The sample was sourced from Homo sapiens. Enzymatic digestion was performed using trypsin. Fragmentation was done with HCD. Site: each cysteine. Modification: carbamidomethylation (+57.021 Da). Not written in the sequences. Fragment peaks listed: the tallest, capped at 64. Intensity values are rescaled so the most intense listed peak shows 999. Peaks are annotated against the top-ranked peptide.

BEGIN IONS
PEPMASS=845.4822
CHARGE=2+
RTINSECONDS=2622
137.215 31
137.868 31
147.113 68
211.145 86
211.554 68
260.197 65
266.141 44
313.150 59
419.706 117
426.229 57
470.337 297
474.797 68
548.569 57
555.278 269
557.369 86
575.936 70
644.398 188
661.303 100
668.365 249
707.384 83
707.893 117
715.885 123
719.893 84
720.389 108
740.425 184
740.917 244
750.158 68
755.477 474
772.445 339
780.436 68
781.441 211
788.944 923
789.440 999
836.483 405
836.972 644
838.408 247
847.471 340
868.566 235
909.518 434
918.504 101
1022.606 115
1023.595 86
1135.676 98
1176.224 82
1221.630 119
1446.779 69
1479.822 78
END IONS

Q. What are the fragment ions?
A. 147.113 (y1), 211.145 (b2), 260.197 (y2), 313.150 (internal PNT), 426.229 (b4), 470.337 (y4), 555.278 (b5), 557.369 (y5), 644.398 (y6), 668.365 (b6), 707.384 (b13-NH3²⁺), 715.885 (b13²⁺), 740.425 (y13²⁺), 772.445 (y7), 780.436 (y14-NH3²⁺), 781.441 (b7), 788.944 (y14²⁺), 789.440 (y14²⁺ M+1), 836.483 (precursor-H2O²⁺), 836.972 (precursor-NH3²⁺), 909.518 (y8), 918.504 (b8), 1022.606 (y9), 1135.676 (y10), 1479.822 (y13)

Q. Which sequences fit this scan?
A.
- IPNTELIHQSSPLLK (confidence 99%)

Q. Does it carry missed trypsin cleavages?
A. Count: 0.